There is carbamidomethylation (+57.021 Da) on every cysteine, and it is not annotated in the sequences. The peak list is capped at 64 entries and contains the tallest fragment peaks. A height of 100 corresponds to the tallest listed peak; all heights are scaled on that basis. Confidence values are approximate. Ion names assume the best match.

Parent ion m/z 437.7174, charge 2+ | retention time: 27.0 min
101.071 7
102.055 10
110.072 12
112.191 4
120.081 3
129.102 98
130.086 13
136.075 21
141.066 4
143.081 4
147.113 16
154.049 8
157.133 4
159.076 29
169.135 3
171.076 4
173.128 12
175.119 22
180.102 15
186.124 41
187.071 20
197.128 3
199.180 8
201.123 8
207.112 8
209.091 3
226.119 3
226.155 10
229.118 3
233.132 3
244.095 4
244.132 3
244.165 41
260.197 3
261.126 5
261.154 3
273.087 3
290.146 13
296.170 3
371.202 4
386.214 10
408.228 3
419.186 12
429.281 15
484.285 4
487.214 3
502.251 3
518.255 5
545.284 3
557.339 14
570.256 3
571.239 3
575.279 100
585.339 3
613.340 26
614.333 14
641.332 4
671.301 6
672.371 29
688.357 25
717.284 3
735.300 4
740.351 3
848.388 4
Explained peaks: 102.055 -> E immonium | 159.076 -> a_2+ | 175.119 -> y_1+ | 187.071 -> b_2+ | 290.146 -> y_2+ | 371.202 -> y_7-H2O++ | 419.186 -> y_3+ | 518.255 -> y_4+ | 575.279 -> y_5+ | 688.357 -> y_6+
Rank 1: DALGVEDR
Estimated probability: 0.99
Chemical formula: C35H59N11O15 | Calculated monoisotopic mass: 873.4192 Da | Explained intensity: 31% | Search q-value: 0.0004 | Stretches of unproven order: D1-A2

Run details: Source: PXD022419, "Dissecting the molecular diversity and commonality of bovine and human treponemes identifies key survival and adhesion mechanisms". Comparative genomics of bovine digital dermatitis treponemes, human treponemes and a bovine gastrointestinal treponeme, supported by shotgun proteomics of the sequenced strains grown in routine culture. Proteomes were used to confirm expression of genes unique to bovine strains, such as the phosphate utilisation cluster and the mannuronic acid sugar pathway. Sample conditions: organism: Treponema pedis; material: cell pellet. The peptides come from proteins digested with trypsin. MS/MS acquired on Q Exactive.